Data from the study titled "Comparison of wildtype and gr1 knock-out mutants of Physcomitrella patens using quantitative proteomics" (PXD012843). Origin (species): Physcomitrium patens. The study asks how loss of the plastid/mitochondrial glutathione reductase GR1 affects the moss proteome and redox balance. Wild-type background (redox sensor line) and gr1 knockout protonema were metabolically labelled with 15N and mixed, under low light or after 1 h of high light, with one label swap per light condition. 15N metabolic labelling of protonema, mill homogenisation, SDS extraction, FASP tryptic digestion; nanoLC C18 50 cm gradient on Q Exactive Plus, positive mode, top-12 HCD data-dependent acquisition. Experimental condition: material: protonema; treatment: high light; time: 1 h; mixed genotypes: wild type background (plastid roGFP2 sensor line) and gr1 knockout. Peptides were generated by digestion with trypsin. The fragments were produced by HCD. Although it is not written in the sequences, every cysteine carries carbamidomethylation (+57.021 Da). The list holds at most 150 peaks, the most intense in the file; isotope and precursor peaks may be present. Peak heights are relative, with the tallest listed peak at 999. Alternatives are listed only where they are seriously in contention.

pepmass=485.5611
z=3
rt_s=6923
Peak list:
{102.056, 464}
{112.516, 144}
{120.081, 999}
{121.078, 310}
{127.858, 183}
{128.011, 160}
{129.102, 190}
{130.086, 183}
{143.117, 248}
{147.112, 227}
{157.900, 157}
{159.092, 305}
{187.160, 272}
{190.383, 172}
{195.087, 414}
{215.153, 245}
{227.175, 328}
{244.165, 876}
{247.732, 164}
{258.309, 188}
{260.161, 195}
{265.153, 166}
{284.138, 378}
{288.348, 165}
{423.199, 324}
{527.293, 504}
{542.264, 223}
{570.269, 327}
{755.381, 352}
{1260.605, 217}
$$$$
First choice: GHIDFENDPWPK - 99%
Modifications: none
Molecular formula: C67H91N17O20
Monoisotopic mass: 1453.6626 Da
Precursor error: -0.8 ppm
Matched intensity: 57%
Cleavages seen: 6 of 11
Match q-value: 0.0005
Stretches of unproven order: G1-H2, I3-D4, E6-D8, P9-W10
Peak annotations:
120.081	imm F
244.165	y2
527.293	y4
102.056	imm E
195.087	b2
284.138	internal PW
570.269	b5
423.199	b4
159.092	imm W
147.112	y1
129.102	y1-H2O
130.086	y1-NH3